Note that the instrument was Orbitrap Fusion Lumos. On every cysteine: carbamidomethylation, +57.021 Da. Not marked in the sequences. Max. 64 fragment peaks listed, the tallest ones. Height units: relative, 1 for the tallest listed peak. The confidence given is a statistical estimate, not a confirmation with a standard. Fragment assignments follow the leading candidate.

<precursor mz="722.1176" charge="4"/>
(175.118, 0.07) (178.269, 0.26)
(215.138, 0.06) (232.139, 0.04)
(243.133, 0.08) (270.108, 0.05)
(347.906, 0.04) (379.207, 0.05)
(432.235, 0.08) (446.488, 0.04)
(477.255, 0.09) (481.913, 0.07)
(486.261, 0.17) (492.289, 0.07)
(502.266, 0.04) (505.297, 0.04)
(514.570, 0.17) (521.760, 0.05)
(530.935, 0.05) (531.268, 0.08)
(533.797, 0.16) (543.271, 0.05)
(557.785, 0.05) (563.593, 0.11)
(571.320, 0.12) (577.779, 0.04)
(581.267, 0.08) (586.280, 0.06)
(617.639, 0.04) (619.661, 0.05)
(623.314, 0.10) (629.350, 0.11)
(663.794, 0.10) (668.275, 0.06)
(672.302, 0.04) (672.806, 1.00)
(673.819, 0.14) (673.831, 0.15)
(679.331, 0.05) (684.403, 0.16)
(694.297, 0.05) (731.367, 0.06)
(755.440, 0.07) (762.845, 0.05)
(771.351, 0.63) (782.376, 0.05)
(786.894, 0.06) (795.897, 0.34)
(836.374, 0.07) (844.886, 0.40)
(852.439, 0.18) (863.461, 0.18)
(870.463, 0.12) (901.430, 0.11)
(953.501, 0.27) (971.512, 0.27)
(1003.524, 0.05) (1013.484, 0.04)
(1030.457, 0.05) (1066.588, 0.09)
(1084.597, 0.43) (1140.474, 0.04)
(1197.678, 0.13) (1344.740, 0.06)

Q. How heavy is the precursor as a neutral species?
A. 2884.441 Da, found by subtracting 1.00728 from the m/z and multiplying the difference by 4.

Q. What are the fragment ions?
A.
215.138,internal-TL
232.139,y2
379.207,y3
432.235,y7(2+)
477.255,b9-H2O(2+)
486.261,b9(2+)
492.289,y4
502.266,y9-H3PO4(2+)
514.570,y13(3+)
533.797,b10-H2O(2+)
563.593,y14(3+)
571.320,b5
623.314,y11-H3PO4(2+)
629.350,y5
663.794,y11-NH3(2+)
672.302,y11(2+)
673.831,y12-H3PO4(2+)
684.403,b6
755.440,b7
762.845,y13-NH3(2+)
771.351,y13(2+)
795.897,y14-H3PO4(2+)
836.374,y14-NH3(2+)
844.886,y14(2+)
863.461,y7
870.463,b8
901.430,y15(2+)
953.501,b9-H2O
971.512,b9
1003.524,y9-H3PO4
1030.457,y8
1066.588,b10-H2O
1084.597,b10
1197.678,b11
1344.740,b12

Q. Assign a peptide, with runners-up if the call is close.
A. KQNTVIADTLIFPTNQAS(+79.97)PHHIFRG
Match confidence: confident, 99%

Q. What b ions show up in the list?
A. b5, b6, b7, b8, b9, b10, b11 and b12.